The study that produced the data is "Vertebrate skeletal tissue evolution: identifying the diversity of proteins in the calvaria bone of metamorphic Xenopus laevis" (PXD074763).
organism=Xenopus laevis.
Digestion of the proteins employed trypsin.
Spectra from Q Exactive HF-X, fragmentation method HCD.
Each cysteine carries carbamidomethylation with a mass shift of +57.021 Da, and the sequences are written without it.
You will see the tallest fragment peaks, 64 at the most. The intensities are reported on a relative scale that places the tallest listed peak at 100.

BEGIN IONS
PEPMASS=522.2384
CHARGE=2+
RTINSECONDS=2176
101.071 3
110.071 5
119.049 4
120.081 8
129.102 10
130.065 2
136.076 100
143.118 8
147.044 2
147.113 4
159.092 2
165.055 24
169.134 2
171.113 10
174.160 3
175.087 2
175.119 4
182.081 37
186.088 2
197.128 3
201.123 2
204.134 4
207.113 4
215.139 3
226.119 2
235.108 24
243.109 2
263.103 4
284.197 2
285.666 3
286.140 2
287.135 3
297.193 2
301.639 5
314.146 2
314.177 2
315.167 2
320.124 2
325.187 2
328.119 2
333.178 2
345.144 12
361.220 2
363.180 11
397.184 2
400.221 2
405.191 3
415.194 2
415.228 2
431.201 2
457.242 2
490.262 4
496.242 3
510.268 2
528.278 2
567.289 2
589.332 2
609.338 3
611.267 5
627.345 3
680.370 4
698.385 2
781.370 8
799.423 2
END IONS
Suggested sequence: DFGLDYEGK (prob. 99%)
Elemental formula: C47H66N10O17; Calculated monoisotopic mass: 1042.4607 Da; Intensity explained: 50%; Taxon: Xenopus laevis; Observed mass: 1042.462 Da; Stretches of unproven order: D1-F2
Annotated peaks: 120.081 immonium F; 129.102 y1-18; 136.076 immonium Y; 143.118 internal GL-28; 147.113 y1; 171.113 internal GL; 204.134 y2; 235.108 a2; 263.103 b2; 286.140 internal GLD; 315.167 y3-18; 320.124 b3; 333.178 y3; 415.194 b4-18; 496.242 y4; 611.267 y5; 781.370 y7